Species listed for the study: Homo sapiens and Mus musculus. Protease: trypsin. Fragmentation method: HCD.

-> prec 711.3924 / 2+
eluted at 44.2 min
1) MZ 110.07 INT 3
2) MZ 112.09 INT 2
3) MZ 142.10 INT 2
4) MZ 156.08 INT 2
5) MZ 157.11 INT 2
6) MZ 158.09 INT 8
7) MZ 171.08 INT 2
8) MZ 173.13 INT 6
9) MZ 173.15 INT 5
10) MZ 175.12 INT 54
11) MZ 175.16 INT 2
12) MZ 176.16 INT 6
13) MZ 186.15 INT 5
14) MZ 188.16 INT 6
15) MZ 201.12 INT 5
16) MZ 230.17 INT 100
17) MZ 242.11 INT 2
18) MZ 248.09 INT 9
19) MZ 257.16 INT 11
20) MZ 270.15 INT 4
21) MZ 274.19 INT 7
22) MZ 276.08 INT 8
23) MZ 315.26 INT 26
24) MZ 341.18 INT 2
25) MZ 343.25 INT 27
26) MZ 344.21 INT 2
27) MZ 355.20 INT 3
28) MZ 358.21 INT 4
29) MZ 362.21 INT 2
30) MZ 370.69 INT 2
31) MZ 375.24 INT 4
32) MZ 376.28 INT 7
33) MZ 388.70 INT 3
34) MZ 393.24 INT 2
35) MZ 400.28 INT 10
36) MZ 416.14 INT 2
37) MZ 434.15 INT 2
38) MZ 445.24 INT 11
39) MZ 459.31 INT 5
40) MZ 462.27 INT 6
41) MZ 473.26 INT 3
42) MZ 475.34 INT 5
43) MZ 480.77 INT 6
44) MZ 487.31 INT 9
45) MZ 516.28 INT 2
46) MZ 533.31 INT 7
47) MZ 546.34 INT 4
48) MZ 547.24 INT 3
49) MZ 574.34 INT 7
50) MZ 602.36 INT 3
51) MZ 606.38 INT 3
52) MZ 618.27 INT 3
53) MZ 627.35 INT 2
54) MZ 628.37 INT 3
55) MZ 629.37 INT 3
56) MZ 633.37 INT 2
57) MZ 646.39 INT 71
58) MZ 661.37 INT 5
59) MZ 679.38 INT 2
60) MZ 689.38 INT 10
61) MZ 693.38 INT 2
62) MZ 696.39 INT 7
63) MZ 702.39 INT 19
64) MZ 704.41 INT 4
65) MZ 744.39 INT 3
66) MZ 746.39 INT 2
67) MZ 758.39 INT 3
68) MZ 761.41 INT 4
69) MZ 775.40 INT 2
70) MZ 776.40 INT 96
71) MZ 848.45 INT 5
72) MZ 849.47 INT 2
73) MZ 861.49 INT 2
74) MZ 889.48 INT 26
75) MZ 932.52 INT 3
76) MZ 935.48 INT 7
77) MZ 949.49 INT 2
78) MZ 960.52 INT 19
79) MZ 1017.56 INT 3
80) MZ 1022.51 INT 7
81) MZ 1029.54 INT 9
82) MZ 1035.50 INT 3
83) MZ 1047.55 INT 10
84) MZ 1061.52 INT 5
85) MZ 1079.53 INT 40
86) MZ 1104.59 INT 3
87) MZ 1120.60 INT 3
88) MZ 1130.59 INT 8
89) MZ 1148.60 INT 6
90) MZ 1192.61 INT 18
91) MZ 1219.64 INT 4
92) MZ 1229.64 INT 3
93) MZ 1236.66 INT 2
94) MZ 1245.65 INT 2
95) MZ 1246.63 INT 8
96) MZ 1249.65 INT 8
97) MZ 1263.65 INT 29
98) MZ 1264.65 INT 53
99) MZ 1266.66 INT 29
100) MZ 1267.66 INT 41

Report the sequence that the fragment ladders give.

The precursor appears at m/z 711.3924 with charge 2+; its neutral mass is 1420.770 Da.

The y series is read from the C-terminus and starts from water plus a proton (19.018):
y1 175.12: +156.10 = R
y2 274.19: +99.07 = V
y3 375.24: +101.05 = T
y4 462.27: +87.03 = S
y5 533.31: +71.04 = A
y6 646.39: +113.08 = L/I
y7 761.41: +115.02 = D
y8 848.45: +87.04 = S
y9 935.48: +87.03 = S
y10 1022.51: +87.03 = S
y11 1079.53: +57.02 = G
MH+ exceeds the last y ion by 342.25, corresponding to L/I with the terminal +229.16

b series, reading in from the N-terminus, initial value a proton (1.007):
b1 343.25: +342.24 = L/I with the terminal +229.16
b2 400.28: +57.03 = G
b3 487.31: +87.03 = S
b4 574.34: +87.03 = S
b5 661.37: +87.03 = S
b6 776.40: +115.03 = D
b7 889.48: +113.08 = L/I
b8 960.52: +71.04 = A
b9 1047.55: +87.03 = S
b10 1148.60: +101.05 = T
Subtract the last b ion from the whole peptide (MH+, less water): 255.17 = a gap that could be R + V

(tmt)-LGSSSDLASTVR, calculated mass 1420.772 Da, is the peptide that was matched. The steps do not tell L from I, so the letters chosen there are not shown by the ladders.

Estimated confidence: secure
Peaks accounted for:
- whole tag, 230.17
- b6+, 776.40
- y6+, 646.39
- y1+, 175.12
- y11+, 1079.53
- b1+, 343.25
- a1+, 315.26
- b7+, 889.48
- p-H2O++, 702.39
- b8+, 960.52
- y2-NH3+, 257.16
- y4-NH3+, 445.24
- b9+, 1047.55
- b2+, 400.28
- b3+, 487.31
- b9-H2O+, 1029.54
- b10-H2O+, 1130.59
- y1-NH3+, 158.09
- y9+, 935.48
- y10+, 1022.51
- y2+, 274.19
- y5+, 533.31
- b4+, 574.34
- y4+, 462.27
- int(TV-CO), 173.13
- b10+, 1148.60
- y8+, 848.45
- b5+, 661.37
- int(TV), 201.12
- a3+, 459.31
- y11-H2O+, 1061.52
- y3-NH3+, 358.21
- y7+, 761.41
- y3+, 375.24
- a4+, 546.34
- a10+, 1120.60
- y6-H2O+, 628.37
- a8+, 932.52
- y7-NH3+, 744.39
- b6-H2O+, 758.39
- y6-NH3+, 629.37
- a7+, 861.49
- y5-NH3+, 516.28
- imm R-NH3, 112.09
- y1-H2O+, 157.11
- a5+, 633.37